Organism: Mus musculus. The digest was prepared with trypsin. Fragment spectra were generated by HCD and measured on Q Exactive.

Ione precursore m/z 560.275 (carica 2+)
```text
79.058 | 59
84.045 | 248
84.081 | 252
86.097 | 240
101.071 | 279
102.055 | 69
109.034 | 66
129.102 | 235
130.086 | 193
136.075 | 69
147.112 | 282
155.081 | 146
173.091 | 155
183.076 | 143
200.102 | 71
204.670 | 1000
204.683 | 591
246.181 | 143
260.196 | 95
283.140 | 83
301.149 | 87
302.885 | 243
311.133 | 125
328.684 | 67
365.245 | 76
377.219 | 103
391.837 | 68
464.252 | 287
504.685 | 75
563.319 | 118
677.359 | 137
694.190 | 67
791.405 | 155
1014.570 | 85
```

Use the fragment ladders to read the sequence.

Given a precursor m/z of 560.275 and a charge of 2+, the neutral mass equals 1118.535 Da.

The y ladder begins at 19.018 (water plus a proton) and is read from the C-terminus:
y1 147.112: +128.094 = K
y2 246.181: +99.069 = V
y3 377.219: +131.038 = M
y4 464.252: +87.033 = S
y5 563.319: +99.067 = V
y6 677.359: +114.040 = N
y7 791.405: +114.046 = N
MH+ - last y ion: 328.14 = a gap (residues unknown)

That gives (328.14 Da)NNVSMVK; these steps do not settle the rest.

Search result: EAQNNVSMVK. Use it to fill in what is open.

- EAQ: calculated 328.138, observed 328.14
Its calculated mass is 1118.539 Da, and the precursor gives 1118.535.

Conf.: 0.99
Annotated peaks: 147.112 = y1 | 246.181 = y2 | 377.219 = y3 | 464.252 = y4 | 563.319 = y5 | 677.359 = y6 | 791.405 = y7 | 129.102 = y1-H2O | 130.086 = y1-NH3 | 183.076 = b2-H2O | 311.133 = b3-H2O | 102.055 = a1 | 173.091 = a2 | 301.149 = a3 | 84.045 = Imm-E-H2O | 84.081 = Imm-K-NH3 | 101.071 = Imm-Q